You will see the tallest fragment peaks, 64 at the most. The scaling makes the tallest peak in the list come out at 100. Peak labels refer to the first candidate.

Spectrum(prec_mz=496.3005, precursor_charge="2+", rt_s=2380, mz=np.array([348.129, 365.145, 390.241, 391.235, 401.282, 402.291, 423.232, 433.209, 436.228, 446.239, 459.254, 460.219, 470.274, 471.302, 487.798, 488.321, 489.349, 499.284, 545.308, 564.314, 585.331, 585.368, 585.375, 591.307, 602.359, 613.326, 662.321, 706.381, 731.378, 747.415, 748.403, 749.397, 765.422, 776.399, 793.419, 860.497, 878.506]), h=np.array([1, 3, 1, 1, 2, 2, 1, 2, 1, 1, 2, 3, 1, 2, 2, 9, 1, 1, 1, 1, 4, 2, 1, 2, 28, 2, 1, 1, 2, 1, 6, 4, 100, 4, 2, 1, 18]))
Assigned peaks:
mz,ion
401.282,y(3) +LIR
488.321,y(4) +S
602.359,y(5) +N
765.422,y(6) +Y
878.506,y(7) +I
390.241,b(3) +IIY
591.307,b(5) +NS
585.331,y(5)-17
747.415,y(6)-18
748.403,y(6)-17
860.497,y(7)-18
365.145,internal-YNS
Matches: {"IIYNSLIR": "confident, 99%"}
Molecular formula: C46H78N12O12
Theoretical neutral mass: 990.5862 Da
Mass error: +0.2 ppm
Backbone bonds with an ion: 5 of 7
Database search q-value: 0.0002
Precursor neutral mass: 990.586 Da
Order not fixed by the main ion series: L6-R8

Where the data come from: Source species: Phocaeicola dorei CL02T00C15. The study asks how Bacteroides species change Clostridioides difficile toxin expression in mixed biofilms. Proteomics compares Phocaeicola (Bacteroides) dorei biofilms grown alone with biofilms co-cultured with C. difficile, three biological replicates each. Digestion protease: trypsin. Run on timsTOF Pro.